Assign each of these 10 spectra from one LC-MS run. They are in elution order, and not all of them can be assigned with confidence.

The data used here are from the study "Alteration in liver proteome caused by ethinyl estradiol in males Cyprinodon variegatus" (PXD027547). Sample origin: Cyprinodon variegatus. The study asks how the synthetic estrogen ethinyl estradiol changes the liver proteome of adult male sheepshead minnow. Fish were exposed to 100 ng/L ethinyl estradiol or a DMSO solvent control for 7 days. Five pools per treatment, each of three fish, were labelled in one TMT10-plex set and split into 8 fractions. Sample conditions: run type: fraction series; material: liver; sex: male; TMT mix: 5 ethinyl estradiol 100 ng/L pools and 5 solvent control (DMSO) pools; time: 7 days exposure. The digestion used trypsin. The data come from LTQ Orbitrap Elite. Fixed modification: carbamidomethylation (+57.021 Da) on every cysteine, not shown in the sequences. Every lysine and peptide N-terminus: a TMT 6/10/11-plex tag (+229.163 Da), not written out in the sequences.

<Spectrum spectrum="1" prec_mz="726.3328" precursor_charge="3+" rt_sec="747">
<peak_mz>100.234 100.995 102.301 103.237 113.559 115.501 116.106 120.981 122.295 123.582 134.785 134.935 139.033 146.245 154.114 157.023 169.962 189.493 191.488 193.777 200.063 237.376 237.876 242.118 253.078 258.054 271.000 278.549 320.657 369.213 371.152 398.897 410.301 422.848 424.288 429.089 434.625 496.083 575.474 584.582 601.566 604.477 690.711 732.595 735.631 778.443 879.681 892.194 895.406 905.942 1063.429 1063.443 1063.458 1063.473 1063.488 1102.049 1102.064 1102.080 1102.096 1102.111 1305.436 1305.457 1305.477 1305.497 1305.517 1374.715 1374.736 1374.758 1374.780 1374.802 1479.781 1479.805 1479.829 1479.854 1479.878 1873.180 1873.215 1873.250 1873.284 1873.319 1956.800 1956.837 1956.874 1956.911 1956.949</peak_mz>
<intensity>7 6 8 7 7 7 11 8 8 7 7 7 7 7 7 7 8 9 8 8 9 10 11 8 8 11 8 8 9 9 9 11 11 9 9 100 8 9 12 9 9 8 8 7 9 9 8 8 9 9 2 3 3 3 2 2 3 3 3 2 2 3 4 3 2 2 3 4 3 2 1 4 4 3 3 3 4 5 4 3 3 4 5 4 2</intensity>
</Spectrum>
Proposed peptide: no confident match

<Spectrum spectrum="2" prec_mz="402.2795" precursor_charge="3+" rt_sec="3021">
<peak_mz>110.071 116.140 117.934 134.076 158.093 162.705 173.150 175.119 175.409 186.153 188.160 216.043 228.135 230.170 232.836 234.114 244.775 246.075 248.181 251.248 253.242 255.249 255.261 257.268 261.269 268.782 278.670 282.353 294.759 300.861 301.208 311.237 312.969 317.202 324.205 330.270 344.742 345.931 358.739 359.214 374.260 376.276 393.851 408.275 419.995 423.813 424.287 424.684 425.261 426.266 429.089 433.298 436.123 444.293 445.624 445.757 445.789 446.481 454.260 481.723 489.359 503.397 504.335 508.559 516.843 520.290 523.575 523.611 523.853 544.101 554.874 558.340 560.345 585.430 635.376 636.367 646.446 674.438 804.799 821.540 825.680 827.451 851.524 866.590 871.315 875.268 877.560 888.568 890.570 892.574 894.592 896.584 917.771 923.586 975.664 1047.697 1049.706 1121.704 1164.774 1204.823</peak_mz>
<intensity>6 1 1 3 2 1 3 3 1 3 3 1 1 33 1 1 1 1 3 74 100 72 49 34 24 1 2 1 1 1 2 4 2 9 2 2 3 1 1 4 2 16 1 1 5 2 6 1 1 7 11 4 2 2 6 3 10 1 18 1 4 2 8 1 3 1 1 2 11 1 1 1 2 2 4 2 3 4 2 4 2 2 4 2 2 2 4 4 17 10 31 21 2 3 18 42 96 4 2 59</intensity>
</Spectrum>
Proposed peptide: no peptide assigned

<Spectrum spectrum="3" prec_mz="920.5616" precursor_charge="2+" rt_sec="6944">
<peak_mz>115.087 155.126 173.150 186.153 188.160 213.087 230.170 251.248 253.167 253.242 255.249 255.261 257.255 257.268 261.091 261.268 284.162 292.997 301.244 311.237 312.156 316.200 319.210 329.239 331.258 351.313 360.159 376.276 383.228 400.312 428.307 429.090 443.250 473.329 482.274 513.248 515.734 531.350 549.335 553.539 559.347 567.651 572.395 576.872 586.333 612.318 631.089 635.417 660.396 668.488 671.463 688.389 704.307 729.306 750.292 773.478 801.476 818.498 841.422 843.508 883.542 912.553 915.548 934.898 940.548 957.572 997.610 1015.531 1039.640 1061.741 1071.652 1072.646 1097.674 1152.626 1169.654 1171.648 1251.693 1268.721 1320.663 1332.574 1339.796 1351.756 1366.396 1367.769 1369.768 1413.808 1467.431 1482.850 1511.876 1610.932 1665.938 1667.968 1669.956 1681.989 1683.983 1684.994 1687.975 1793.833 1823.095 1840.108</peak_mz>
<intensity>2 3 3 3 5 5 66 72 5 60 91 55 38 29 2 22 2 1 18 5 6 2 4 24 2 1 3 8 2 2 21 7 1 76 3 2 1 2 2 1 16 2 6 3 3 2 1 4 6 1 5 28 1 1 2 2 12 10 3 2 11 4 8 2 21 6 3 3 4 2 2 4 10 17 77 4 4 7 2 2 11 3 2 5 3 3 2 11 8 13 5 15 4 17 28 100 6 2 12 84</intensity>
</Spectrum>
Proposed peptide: VVMELRPDVVPK
How sure: very high
Peak assignments:
230.170  intact tag
301.244  a1+
312.156  int PDV
329.239  b1+
360.159  int VME
376.276  y1+
400.312  a2+
428.307  b2+
473.329  y2+
482.274  int LRPD
531.350  a3+
559.347  b3+
572.395  y3+
576.872  y8++
660.396  a4+
671.463  y4+
688.389  b4+
773.478  a5+
801.476  b5+
883.542  y6+
940.548  b6-NH3+
957.572  b6+
1039.640  y7+
1152.626  b8-NH3+
1169.654  b8+
1251.693  b9-NH3+
1268.721  b9+
1511.876  y11+
1840.108  precursor+

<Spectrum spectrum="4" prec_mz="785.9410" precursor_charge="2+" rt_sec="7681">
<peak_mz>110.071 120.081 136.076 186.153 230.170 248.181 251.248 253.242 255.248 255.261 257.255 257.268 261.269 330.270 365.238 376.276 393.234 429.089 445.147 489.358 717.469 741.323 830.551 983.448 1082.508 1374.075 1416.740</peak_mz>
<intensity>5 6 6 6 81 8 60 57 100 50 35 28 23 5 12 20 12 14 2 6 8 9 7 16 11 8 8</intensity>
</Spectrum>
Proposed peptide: YMGCIEVLK
How sure: high
Peak assignments:
136.076  Imm-Y
230.170  intact tag
365.238  a1+
376.276  y1+
393.234  b1+
489.358  y2+
717.469  y4+
741.323  b4+
830.551  y5+
983.448  b6+
1082.508  b7+

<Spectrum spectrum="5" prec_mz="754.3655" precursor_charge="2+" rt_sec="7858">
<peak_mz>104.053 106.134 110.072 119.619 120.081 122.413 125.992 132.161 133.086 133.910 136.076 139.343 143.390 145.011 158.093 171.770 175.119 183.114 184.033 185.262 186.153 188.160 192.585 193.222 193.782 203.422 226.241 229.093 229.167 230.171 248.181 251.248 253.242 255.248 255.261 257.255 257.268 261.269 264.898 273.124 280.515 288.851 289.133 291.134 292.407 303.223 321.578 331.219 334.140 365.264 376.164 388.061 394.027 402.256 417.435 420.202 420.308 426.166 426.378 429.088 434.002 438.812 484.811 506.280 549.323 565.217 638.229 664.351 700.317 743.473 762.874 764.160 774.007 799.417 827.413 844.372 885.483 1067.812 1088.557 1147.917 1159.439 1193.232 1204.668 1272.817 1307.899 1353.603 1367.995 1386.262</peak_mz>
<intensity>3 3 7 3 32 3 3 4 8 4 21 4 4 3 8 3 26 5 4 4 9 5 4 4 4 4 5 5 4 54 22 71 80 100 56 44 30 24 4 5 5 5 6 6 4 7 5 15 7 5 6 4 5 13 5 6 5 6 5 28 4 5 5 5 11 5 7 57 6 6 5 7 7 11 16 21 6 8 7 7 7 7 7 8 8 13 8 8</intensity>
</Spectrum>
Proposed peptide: TAFDYFNNMR
How sure: high
Peak assignments:
104.053  Imm-M
120.081  Imm-F
136.076  Imm-Y
158.093  y1-NH3+
175.119  y1+
230.171  intact tag
289.133  y2-NH3+
303.223  a1+
331.219  b1+
334.140  int AFD
376.164  int FNN
402.256  b2+
420.202  y3+
426.166  int FDY
549.323  b3+
664.351  b4+
799.417  a5+
827.413  b5+
844.372  y6+

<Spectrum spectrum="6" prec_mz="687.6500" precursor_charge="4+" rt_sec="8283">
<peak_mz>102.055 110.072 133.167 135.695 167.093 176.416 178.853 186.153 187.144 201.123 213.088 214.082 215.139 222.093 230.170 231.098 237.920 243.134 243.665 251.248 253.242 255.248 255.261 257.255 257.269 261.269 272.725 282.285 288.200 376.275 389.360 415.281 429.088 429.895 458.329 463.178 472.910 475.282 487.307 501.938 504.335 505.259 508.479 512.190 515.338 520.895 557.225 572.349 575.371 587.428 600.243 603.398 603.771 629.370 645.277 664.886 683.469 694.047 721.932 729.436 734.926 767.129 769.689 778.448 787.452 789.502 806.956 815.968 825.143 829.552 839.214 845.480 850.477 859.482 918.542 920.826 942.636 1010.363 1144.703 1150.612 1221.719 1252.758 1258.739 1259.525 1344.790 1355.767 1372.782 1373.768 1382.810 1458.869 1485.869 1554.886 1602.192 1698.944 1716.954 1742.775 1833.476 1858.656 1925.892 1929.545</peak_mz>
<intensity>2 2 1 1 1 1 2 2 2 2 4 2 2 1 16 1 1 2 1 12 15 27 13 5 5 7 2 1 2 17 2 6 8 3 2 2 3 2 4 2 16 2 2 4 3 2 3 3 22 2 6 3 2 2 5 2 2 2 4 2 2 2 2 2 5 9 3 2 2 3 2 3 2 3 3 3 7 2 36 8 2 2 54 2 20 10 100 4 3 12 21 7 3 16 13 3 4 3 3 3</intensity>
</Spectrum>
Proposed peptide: KLELSDNNLSGSLETLAQK
How sure: very high
Peak assignments:
102.055  Imm-E
187.144  int TL-CO
201.123  int LS
213.088  int ET-H2O
215.139  int TL
230.170  intact tag
231.098  int ET
243.134  int LE
376.275  y1+
415.281  b3++
487.307  y2-NH3+
504.335  y2+
515.338  b5++
575.371  y3+
587.428  b1+
734.926  b9-NH3++
789.502  y5+
806.956  b11-NH3++
829.552  b3+
918.542  y6+
942.636  b4+
1144.703  b6+
1258.739  b7+
1344.790  a8+
1355.767  b8-NH3+
1372.782  b8+
1485.869  b9+
1554.886  b10-H2O+
1698.944  b12-H2O+
1716.954  b12+

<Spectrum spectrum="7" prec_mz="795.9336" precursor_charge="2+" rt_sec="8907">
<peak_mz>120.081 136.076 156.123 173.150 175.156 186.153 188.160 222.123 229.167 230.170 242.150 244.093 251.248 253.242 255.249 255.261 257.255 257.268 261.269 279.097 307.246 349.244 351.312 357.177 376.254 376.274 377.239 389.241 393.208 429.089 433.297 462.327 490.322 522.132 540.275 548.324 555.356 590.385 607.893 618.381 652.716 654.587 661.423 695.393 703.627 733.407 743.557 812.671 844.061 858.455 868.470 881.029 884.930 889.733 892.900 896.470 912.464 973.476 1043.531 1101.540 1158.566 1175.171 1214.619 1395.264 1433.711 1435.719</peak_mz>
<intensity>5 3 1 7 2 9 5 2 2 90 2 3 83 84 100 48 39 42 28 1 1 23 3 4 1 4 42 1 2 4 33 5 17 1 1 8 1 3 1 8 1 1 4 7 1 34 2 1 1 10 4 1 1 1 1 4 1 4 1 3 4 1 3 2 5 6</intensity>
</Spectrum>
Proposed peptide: FLQDYFDGK
How sure: very high
Peak assignments:
120.081  Imm-F
136.076  Imm-Y
230.170  intact tag
349.244  a1+
357.177  int LQD
376.274  y1+
377.239  b1+
433.297  y2+
462.327  a2+
490.322  b2+
548.324  y3+
590.385  a3+
618.381  b3+
695.393  y4+
733.407  b4+
858.455  y5+
868.470  a5+
896.470  b5+
973.476  y6+
1043.531  b6+
1101.540  y7+
1158.566  b7+
1214.619  y8+

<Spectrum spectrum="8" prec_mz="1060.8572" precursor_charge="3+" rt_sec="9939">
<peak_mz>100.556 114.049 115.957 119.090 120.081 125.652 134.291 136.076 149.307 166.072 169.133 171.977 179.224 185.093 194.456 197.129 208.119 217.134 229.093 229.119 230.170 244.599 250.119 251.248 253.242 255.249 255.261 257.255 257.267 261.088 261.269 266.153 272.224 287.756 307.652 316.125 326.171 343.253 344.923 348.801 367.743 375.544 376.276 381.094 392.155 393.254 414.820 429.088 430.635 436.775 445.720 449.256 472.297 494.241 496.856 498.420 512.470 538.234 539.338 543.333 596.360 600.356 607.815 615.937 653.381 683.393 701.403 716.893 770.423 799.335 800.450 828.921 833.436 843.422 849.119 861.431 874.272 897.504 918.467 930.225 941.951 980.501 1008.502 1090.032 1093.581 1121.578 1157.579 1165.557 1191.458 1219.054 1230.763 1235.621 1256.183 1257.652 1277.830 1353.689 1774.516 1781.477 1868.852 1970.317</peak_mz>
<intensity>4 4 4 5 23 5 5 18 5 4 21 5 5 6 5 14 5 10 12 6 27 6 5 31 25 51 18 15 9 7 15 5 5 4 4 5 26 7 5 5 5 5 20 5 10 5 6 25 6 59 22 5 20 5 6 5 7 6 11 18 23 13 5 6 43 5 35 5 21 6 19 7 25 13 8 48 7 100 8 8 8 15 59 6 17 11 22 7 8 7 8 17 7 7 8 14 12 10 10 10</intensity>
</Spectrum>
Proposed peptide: LEAGTCFINNYNNSPVEMPFGGYK
How sure: very high
Peak assignments:
120.081  Imm-F
136.076  Imm-Y
169.133  int PV-CO
185.093  int SP
197.129  int PV
229.093  int NN
229.119  int VE
230.170  intact tag
261.088  int EM
316.125  int NNS
326.171  int PVE
343.253  b1+
376.276  y1+
392.155  int NNY
449.256  y6++
472.297  b2+
539.338  y2+
543.333  b3+
596.360  y3+
600.356  b4+
653.381  y4+
683.393  b5-H2O+
701.403  b5+
800.450  y5+
833.436  a6+
843.422  b6-H2O+
861.431  b6+
897.504  y6+
980.501  a7+
1008.502  b7+
1121.578  b8+
1157.579  y8+
1235.621  b9+

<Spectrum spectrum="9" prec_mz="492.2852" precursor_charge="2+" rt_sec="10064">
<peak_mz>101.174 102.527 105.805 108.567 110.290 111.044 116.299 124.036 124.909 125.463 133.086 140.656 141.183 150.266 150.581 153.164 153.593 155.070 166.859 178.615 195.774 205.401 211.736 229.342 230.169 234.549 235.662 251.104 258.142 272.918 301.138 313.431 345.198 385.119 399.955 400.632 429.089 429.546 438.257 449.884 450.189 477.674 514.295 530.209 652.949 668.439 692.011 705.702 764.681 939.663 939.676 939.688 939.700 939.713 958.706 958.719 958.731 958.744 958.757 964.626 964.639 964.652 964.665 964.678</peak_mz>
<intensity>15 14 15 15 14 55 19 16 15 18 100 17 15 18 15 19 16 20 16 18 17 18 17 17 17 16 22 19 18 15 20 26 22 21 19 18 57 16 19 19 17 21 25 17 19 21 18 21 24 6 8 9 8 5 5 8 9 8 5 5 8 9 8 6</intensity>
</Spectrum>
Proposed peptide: no reliable match

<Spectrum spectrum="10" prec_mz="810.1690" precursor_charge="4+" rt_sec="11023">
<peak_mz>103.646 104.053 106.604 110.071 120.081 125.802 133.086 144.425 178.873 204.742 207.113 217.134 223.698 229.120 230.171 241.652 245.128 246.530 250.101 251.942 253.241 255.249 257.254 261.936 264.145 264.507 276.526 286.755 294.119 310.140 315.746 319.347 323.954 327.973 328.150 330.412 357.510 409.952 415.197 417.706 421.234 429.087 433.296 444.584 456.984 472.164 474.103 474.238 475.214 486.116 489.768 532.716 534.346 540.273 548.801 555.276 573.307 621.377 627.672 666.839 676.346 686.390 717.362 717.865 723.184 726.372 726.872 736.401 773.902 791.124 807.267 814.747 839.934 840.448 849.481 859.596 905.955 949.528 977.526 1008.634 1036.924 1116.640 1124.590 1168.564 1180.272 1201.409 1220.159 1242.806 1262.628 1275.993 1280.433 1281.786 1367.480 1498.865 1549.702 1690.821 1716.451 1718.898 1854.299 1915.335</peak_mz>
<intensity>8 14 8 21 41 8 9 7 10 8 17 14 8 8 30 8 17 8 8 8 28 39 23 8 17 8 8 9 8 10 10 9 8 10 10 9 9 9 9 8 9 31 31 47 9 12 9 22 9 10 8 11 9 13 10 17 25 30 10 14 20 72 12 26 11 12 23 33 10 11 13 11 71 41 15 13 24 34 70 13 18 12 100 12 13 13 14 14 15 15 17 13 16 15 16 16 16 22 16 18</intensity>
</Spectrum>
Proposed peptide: EDVLPGHFPETINMPFTSFLDSTGK
How sure: very high
Peak assignments:
104.053  Imm-M
110.071  Imm-H
120.081  Imm-F
230.171  intact tag
310.140  int PET-H2O
328.150  int PET
433.296  y2+
474.238  b2+
475.214  int FPET
534.346  y3+
555.276  int PETIN
573.307  b3+
621.377  y4+
666.839  b10-H2O++
686.390  b4+
717.362  b11-H2O++
726.372  b11++
736.401  y5+
773.902  b12-H2O++
839.934  b13++
849.481  y6+
949.528  a7+
977.526  b7+
1124.590  b8+